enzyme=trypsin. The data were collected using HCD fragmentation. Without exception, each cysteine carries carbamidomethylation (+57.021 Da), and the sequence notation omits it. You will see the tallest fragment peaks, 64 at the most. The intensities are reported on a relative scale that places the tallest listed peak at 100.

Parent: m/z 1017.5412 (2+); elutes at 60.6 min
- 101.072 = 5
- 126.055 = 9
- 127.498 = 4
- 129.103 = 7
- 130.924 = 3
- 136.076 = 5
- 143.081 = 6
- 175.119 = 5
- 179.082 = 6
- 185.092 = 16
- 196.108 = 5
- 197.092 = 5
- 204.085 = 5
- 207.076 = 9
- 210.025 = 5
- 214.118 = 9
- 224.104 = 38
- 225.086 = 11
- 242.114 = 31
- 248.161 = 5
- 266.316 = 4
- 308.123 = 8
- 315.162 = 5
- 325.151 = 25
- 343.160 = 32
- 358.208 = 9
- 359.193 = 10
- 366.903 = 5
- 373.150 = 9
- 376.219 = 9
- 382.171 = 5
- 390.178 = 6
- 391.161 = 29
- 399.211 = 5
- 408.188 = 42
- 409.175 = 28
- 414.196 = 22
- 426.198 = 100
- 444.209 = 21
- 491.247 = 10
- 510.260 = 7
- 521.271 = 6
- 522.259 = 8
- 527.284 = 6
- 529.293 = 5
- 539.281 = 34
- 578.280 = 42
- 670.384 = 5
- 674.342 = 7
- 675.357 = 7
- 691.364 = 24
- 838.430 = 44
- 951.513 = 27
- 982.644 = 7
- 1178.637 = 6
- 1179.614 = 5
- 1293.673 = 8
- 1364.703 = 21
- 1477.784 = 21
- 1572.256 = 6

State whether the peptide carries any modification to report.
Yes; acetylation on the N-terminus.

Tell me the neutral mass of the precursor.
Applying (m/z − 1.00728) × 2 yields 2033.068 Da.

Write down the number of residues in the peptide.
Length: 18 residues.

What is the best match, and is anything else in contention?
(+42.01)-QATTIIADNIIFLSDQTK - secure, 99%

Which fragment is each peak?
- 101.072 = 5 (Q immonium)
- 126.055 = 9 (?)
- 127.498 = 4 (?)
- 129.103 = 7 (y1-H2O)
- 130.924 = 3 (?)
- 136.076 = 5 (?)
- 143.081 = 6 (a1)
- 175.119 = 5 (?)
- 179.082 = 6 (?)
- 185.092 = 16 (?)
- 196.108 = 5 (?)
- 197.092 = 5 (?)
- 204.085 = 5 (?)
- 207.076 = 9 (?)
- 210.025 = 5 (?)
- 214.118 = 9 (a2)
- 224.104 = 38 (b2-H2O)
- 225.086 = 11 (b2-NH3)
- 242.114 = 31 (b2)
- 248.161 = 5 (y2)
- 266.316 = 4 (?)
- 308.123 = 8 (?)
- 315.162 = 5 (a3)
- 325.151 = 25 (b3-H2O)
- 343.160 = 32 (b3)
- 358.208 = 9 (y3-H2O)
- 359.193 = 10 (y3-NH3)
- 366.903 = 5 (?)
- 373.150 = 9 (?)
- 376.219 = 9 (y3)
- 382.171 = 5 (?)
- 390.178 = 6 (?)
- 391.161 = 29 (?)
- 399.211 = 5 (?)
- 408.188 = 42 (?)
- 409.175 = 28 (?)
- 414.196 = 22 (internal-IADN)
- 426.198 = 100 (b4-H2O)
- 444.209 = 21 (b4)
- 491.247 = 10 (y4)
- 510.260 = 7 (?)
- 521.271 = 6 (?)
- 522.259 = 8 (?)
- 527.284 = 6 (?)
- 529.293 = 5 (?)
- 539.281 = 34 (b5-H2O)
- 578.280 = 42 (y5)
- 670.384 = 5 (b6)
- 674.342 = 7 (y6-NH3)
- 675.357 = 7 (?)
- 691.364 = 24 (y6)
- 838.430 = 44 (y7)
- 951.513 = 27 (y8)
- 982.644 = 7 (?)
- 1178.637 = 6 (y10)
- 1179.614 = 5 (b11-NH3)
- 1293.673 = 8 (y11)
- 1364.703 = 21 (y12)
- 1477.784 = 21 (y13)
- 1572.256 = 6 (?)